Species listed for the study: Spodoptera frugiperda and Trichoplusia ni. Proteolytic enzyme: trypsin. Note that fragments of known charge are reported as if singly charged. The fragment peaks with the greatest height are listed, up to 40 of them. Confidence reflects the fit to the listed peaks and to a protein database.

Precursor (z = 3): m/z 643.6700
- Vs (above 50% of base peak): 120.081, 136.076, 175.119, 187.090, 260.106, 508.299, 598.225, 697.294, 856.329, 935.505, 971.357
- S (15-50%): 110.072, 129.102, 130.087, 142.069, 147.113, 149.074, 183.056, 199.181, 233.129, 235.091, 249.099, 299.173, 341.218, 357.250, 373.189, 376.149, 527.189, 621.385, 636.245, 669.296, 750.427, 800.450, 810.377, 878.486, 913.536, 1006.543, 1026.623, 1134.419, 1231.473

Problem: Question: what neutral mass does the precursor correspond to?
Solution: 1927.988 Da, i.e. (m/z − 1.00728) × 3.

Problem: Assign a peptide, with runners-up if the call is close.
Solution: [-17.0265]-QHYDAVLLAGGAELPVHR, 0.99

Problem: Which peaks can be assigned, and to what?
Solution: 110.072 -> H immonium, 136.076 -> Y immonium, 175.119 -> y1, 249.099 -> b2, 299.173 -> int LAGG, 508.299 -> y4, 527.189 -> b4, 598.225 -> b5, 621.385 -> y5, 669.296 -> a6, 697.294 -> b6, 750.427 -> y6, 810.377 -> b7, 878.486 -> y8, 935.505 -> y9, 1006.543 -> y10

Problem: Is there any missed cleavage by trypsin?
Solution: No site was missed.

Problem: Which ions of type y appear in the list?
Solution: y1, y4, y5, y6, y8, y9 and y10.

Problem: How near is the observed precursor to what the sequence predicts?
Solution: Theoretical m/z 643.6708; mass error -1.2 ppm.

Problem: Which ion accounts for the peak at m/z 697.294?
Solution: m/z 697.294 is assigned as b6, that is, the first 6 residues (QHYDAV), charge 1+.